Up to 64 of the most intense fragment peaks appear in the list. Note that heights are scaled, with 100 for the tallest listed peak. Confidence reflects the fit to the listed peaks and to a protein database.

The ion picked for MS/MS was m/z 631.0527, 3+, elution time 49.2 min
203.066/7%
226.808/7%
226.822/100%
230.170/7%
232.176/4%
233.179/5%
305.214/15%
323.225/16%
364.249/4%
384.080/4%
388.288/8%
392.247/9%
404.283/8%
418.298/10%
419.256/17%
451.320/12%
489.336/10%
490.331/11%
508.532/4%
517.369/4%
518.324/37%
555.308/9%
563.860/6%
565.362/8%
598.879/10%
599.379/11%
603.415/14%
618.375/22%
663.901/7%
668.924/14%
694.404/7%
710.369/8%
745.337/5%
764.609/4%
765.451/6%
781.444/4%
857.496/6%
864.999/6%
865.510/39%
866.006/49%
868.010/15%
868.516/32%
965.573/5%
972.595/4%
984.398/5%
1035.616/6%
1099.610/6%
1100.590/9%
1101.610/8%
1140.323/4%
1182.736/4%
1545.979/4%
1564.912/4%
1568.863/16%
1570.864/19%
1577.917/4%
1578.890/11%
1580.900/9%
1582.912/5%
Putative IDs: {"(tmtpro)-SYPIK(tmtpro)ENK(tmtpro)": "90%"}
Modified residues: a TMTpro tag on the N-terminus, a TMTpro tag on K5 and a TMTpro tag on K8
Elemental formula: C68[13C]21H146N14[15N]6O23
Calculated monoisotopic mass: 1890.1396 Da
Bond coverage: 6 of 7
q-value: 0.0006
Peak identities:
203.066/7% [none]
226.808/7% [none]
226.822/100% [none]
230.170/7% [none]
232.176/4% [none]
233.179/5% [none]
305.214/15% [whole tag]
323.225/16% [none]
364.249/4% [a_1]
384.080/4% [none]
388.288/8% [none]
392.247/9% [b_1]
404.283/8% [none]
418.298/10% [none]
419.256/17% [none]
451.320/12% [y_1]
489.336/10% [none]
490.331/11% [none]
508.532/4% [none]
517.369/4% [none]
518.324/37% [none]
555.308/9% [b_2]
563.860/6% [y_4++]
565.362/8% [y_2]
598.879/10% [none]
599.379/11% [b_5++]
603.415/14% [none]
618.375/22% [none]
663.901/7% [b_6++]
668.924/14% [y_6++]
694.404/7% [y_3]
710.369/8% [none]
745.337/5% [none]
764.609/4% [none]
765.451/6% [b_4]
781.444/4% [none]
857.496/6% [none]
864.999/6% [none]
865.510/39% [none]
866.006/49% [none]
868.010/15% [none]
868.516/32% [none]
965.573/5% [none]
972.595/4% [none]
984.398/5% [none]
1035.616/6% [none]
1099.610/6% [none]
1100.590/9% [none]
1101.610/8% [none]
1140.323/4% [none]
1182.736/4% [none]
1545.979/4% [none]
1564.912/4% [none]
1568.863/16% [none]
1570.864/19% [none]
1577.917/4% [none]
1578.890/11% [none]
1580.900/9% [none]
1582.912/5% [none]

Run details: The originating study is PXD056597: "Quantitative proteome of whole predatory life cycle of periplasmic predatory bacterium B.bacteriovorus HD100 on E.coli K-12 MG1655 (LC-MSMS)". Sample from Bdellovibrio bacteriovorus HD100. The sample: strain: HD100 and K-12 MG1655; material: cell pellet; genotype: wild type; medium: Ca/HEPES buffer. The enzyme used for digestion was trypsin. What were the spectra measured on? Orbitrap Fusion Lumos.